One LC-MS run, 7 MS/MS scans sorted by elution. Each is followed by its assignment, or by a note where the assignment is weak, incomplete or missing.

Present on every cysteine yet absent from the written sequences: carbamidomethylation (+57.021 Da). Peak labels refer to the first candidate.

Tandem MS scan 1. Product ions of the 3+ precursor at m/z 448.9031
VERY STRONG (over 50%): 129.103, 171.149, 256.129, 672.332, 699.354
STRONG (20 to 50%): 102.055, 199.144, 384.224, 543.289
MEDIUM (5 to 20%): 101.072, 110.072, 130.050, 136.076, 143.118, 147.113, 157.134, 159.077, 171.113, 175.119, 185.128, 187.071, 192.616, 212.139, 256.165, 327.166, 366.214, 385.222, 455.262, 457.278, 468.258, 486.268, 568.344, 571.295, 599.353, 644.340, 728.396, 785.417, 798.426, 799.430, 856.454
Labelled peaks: nothing assigned
What it could be: no reliable match

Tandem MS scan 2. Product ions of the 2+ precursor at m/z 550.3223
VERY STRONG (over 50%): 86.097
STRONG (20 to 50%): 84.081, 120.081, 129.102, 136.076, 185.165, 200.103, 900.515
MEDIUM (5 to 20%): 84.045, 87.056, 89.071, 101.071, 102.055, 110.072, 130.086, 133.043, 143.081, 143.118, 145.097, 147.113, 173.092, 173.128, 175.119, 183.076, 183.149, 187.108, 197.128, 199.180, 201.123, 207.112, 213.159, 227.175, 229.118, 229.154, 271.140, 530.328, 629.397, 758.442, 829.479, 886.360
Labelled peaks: {"y1": 175.119, "y4": 530.328, "y5": 629.397, "y6": 758.442, "b2": 229.118, "a1": 102.055, "a2": 201.123, "immonium E-18": 84.045, "immonium L/I": 86.097}
What it could be:
  EVLEVLLER (55%)
  VIEDLILER (30%)
  anything else (15%)

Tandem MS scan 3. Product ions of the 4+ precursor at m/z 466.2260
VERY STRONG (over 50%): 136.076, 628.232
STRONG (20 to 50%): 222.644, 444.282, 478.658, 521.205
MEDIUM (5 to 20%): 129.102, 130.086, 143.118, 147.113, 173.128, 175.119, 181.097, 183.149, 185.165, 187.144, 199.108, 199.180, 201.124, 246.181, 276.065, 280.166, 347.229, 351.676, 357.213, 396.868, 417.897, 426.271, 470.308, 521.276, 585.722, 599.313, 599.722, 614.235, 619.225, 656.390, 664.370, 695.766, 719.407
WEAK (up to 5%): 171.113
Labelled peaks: nothing assigned
What it could be: none found

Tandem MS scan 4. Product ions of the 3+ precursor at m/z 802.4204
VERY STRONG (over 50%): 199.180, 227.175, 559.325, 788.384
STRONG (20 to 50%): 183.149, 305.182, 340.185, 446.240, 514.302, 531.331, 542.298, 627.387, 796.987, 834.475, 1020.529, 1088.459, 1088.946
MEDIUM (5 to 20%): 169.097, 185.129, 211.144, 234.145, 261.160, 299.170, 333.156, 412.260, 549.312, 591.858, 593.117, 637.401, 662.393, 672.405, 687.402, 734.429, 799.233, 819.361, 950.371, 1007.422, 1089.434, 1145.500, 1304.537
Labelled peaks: nothing assigned
What it could be: unidentified

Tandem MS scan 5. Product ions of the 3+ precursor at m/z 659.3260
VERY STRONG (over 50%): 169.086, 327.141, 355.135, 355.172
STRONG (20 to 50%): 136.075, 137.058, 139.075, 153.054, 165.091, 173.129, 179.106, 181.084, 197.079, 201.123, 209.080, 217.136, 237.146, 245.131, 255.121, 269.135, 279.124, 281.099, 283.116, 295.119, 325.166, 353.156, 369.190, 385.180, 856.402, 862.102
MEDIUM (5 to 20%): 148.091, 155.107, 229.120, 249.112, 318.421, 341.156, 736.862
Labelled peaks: nothing assigned
What it could be: no confident match

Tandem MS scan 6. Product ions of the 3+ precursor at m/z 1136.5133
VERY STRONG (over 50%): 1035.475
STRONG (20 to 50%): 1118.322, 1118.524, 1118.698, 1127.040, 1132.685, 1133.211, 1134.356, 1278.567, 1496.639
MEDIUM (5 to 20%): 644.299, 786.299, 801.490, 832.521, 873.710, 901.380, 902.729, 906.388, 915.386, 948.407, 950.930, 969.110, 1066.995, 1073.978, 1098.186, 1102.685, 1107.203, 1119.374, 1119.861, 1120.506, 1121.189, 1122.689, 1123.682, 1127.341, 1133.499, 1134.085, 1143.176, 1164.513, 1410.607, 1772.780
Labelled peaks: {"y9": 1035.475, "y10": 1164.513, "y11": 1278.567, "y13": 1496.639, "y15": 1772.780, "b6": 644.299}
What it could be:
  DANPVFSSTDPDLLYYLSMNEPTSESDMLR (60%)
  anything else (40%)

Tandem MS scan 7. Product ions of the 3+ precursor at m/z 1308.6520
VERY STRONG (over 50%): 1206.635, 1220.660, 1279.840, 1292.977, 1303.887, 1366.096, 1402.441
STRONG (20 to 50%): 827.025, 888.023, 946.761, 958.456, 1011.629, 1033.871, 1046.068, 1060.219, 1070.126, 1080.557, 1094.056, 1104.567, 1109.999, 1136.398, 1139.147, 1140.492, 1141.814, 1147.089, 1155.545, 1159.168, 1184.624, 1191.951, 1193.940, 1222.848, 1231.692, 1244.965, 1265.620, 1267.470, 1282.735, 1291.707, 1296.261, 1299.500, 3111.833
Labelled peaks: nothing assigned
What it could be: unassigned

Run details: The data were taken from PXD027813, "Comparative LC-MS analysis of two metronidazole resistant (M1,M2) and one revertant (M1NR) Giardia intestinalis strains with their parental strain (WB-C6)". The biological source of the sample is Giardia lamblia ATCC 50803. The sample: material: trophozoite cells; medium: TYI-S-33; strain: WB-C6; genotype: parental, metronidazole sensitive. Enzymatic digestion was performed using trypsin. Mass spectrometer Q Exactive Plus, fragmentation HCD.